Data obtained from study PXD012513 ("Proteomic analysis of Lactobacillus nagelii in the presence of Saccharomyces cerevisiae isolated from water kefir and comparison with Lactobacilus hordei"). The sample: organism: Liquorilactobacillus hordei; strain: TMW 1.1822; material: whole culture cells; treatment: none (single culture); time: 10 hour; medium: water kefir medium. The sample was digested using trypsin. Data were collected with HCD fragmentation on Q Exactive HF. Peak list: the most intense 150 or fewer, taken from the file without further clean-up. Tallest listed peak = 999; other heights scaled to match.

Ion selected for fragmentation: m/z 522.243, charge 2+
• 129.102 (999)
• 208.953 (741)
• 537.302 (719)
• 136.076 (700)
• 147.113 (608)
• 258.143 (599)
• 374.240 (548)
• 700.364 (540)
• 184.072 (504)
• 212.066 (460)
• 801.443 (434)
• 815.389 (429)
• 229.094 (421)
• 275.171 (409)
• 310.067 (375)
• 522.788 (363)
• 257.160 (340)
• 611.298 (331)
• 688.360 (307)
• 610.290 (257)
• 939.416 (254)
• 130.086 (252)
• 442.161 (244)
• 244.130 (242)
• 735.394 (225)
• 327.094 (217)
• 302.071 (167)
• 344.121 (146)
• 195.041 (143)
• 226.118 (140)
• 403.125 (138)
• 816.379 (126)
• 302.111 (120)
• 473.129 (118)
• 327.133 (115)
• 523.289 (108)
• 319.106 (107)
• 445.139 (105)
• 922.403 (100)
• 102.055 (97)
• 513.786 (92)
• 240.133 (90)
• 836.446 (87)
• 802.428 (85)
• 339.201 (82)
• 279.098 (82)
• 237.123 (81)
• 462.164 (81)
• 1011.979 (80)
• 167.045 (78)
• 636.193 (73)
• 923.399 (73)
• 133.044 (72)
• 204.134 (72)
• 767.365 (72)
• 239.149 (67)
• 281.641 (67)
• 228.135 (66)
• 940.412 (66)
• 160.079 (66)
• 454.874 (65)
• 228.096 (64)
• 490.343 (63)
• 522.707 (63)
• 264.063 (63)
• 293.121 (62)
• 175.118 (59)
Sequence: NNDYYVQK [very high, 99%]
Modified residues: none
Molecular formula: C46H66N12O16
Calculated monoisotopic mass: 1042.4720 Da
Explained intensity: 52%
Cleavages seen: 6 of 7
Protein: Cysteine hydrolase (BSQ49_01170, A0A3S6QMA1)
Protein positions: 74-81
Taxon: Liquorilactobacillus hordei
Neutral mass: 1042.471 Da
Order taken from the database: none
Peak identities: y1-H2O (129.102), y1-NH3 (130.086), immonium Y (136.076), y1 (147.113), b2-NH3 (212.066), VQ internal (228.135), b2 (229.094), y2-H2O (257.160), y2-NH3 (258.143), y2 (275.171), DY internal (279.098), b3-NH3 (327.094), YY internal (327.133), b3 (344.121), y3 (374.240), DYY internal (442.161), y4 (537.302), y5 (700.364), y6 (815.389)